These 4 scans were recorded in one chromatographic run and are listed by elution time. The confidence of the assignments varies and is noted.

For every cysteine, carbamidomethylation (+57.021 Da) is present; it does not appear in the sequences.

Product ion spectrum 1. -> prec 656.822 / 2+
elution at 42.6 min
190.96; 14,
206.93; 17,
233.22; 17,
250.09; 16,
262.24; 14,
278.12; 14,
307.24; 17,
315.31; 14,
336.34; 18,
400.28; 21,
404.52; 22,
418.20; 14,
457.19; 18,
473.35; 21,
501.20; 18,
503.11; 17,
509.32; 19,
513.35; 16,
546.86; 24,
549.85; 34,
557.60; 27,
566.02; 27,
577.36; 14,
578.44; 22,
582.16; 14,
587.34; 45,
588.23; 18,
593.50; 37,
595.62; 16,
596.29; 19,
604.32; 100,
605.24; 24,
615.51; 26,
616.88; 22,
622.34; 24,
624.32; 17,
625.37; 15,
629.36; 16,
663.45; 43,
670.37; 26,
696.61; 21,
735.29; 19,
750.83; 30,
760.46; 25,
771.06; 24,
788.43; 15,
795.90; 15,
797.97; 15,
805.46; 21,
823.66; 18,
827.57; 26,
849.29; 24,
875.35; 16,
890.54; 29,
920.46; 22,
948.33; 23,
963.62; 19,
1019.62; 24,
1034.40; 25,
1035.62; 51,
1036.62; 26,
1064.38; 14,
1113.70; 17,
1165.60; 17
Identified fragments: no assignments
Top hit: no reliable match
Precursor neutral mass: 1311.629 Da

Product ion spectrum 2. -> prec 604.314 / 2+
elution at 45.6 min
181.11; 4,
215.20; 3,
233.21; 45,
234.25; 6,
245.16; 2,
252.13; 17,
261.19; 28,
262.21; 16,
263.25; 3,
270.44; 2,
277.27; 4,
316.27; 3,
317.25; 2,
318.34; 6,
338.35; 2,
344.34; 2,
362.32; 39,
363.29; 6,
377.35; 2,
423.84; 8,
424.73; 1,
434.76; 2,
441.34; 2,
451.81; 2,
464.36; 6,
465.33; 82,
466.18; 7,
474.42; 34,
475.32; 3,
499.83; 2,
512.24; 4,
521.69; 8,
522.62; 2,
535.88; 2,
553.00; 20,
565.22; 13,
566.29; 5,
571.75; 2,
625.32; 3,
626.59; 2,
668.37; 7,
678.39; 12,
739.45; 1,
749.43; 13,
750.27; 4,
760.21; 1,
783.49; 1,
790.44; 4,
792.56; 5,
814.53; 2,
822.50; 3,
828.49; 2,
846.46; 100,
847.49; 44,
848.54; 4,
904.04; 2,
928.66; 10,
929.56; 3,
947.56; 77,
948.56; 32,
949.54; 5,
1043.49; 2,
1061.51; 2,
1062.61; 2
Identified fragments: 262.21 (y2); 377.35 (y3); 464.36 (y4); 565.22 (y5); 678.39 (y6); 749.43 (y7); 846.46 (y8); 423.84 (y8++); 947.56 (y9); 474.42 (y9++); 261.19 (b2); 362.32 (b3); 828.49 (y8-H2O); 465.33 (y9-H2O++); 441.34 (b4-H2O); 512.24 (b5-H2O); 625.32 (b6-H2O); 928.66 (b9-H2O); 233.21 (a2); 363.29 (b3 13C); 566.29 (y5 13C); 750.27 (y7 13C); 847.49 (y8 13C); 948.56 (y9 13C)
Top hit: FLTPAITSDDK [0.99]
Monoisotopic mass: 1206.6132 Da
Precursor neutral mass: 1206.613 Da
Stretches of unproven order: F1-L2, D10-K11

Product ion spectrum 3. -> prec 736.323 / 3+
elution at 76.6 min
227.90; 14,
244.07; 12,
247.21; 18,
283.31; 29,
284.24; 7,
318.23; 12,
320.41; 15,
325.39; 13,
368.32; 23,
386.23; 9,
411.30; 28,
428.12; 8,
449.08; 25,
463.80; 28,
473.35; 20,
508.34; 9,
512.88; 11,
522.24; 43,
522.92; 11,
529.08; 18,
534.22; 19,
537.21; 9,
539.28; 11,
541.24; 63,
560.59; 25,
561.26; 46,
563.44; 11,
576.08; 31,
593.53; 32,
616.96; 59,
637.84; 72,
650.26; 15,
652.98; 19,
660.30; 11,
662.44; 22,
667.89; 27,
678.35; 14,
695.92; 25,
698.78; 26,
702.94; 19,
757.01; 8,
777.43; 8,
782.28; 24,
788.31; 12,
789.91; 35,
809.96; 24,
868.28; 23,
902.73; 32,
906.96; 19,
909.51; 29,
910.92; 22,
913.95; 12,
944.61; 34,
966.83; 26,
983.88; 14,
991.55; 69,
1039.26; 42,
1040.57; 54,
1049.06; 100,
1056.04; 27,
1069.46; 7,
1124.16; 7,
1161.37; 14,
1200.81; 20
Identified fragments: no assignments
Top hit: no reliable match
Precursor neutral mass: 2205.947 Da

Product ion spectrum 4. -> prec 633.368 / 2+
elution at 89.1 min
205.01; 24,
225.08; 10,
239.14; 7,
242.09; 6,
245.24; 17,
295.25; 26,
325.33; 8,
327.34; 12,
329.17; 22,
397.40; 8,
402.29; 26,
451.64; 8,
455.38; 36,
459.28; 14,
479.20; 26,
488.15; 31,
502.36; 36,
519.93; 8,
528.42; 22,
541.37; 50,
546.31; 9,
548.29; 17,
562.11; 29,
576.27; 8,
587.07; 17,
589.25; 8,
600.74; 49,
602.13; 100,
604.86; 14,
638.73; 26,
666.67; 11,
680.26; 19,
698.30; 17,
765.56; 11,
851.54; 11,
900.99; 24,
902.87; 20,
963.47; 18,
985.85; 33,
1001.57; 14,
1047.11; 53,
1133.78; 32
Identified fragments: no assignments
Top hit: unknown
Precursor neutral mass: 1264.721 Da

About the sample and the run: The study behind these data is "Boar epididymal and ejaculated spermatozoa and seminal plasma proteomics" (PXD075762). Sample organism: Sus scrofa domesticus. SDS protein extraction, SDS-PAGE (4-20%) cut into 20 bands, in-gel digestion, C18 zip-tip cleanup; nanoLC (PepMap C18 50 cm, 90 min gradient) on LTQ Orbitrap Velos, positive DDA top-20 CID. Sample conditions: strain: Pietrain; material: ejaculated spermatozoa; health: mature fertile; fraction: gel band 18; extract: SDS extraction, SDS-PAGE in-gel tryptic digest. Protease: trypsin. Instrument used: LTQ Orbitrap Velos. Fragmentation used: CID. Low-resolution MS/MS; allow 0.5 m/z on fragment masses.